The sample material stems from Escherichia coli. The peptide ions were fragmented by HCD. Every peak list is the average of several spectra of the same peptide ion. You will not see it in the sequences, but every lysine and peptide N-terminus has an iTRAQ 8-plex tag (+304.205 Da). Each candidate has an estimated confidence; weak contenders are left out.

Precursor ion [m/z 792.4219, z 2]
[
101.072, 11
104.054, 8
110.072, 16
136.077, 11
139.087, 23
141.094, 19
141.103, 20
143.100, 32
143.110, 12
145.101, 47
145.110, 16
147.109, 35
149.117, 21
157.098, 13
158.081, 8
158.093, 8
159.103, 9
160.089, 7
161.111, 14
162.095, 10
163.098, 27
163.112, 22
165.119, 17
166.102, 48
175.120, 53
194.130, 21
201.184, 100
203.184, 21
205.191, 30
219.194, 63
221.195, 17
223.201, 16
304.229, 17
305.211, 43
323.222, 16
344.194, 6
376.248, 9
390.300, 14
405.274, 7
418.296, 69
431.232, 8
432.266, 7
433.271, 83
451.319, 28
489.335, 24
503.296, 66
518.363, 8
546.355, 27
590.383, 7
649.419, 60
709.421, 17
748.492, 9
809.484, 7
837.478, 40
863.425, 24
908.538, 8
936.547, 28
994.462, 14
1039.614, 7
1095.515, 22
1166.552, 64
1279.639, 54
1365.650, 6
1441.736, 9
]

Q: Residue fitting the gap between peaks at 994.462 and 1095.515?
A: gap=101.053; residue=threonine (T); residue mass=101.048

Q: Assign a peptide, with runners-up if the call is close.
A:
  IATMGSTDAASVR (high)

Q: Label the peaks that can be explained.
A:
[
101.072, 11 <?>
104.054, 8 <Imm-M>
110.072, 16 <?>
136.077, 11 <?>
139.087, 23 <?>
141.094, 19 <?>
141.103, 20 <?>
143.100, 32 <?>
143.110, 12 <?>
145.101, 47 <?>
145.110, 16 <?>
147.109, 35 <?>
149.117, 21 <?>
157.098, 13 <?>
158.081, 8 <?>
158.093, 8 <y1-NH3>
159.103, 9 <?>
160.089, 7 <?>
161.111, 14 <?>
162.095, 10 <?>
163.098, 27 <?>
163.112, 22 <?>
165.119, 17 <?>
166.102, 48 <?>
175.120, 53 <y1>
194.130, 21 <?>
201.184, 100 <?>
203.184, 21 <?>
205.191, 30 <?>
219.194, 63 <?>
221.195, 17 <?>
223.201, 16 <?>
304.229, 17 <?>
305.211, 43 <whole tag>
323.222, 16 <?>
344.194, 6 <y3-NH3>
376.248, 9 <?>
390.300, 14 <a1>
405.274, 7 <?>
418.296, 69 <b1>
431.232, 8 <?>
432.266, 7 <?>
433.271, 83 <?>
451.319, 28 <?>
489.335, 24 <b2>
503.296, 66 <y5>
518.363, 8 <?>
546.355, 27 <?>
590.383, 7 <b3>
649.419, 60 <?>
709.421, 17 <?>
748.492, 9 <?>
809.484, 7 <?>
837.478, 40 <?>
863.425, 24 <y9>
908.538, 8 <?>
936.547, 28 <?>
994.462, 14 <y10>
1039.614, 7 <?>
1095.515, 22 <y11>
1166.552, 64 <y12>
1279.639, 54 <?>
1365.650, 6 <?>
1441.736, 9 <?>
]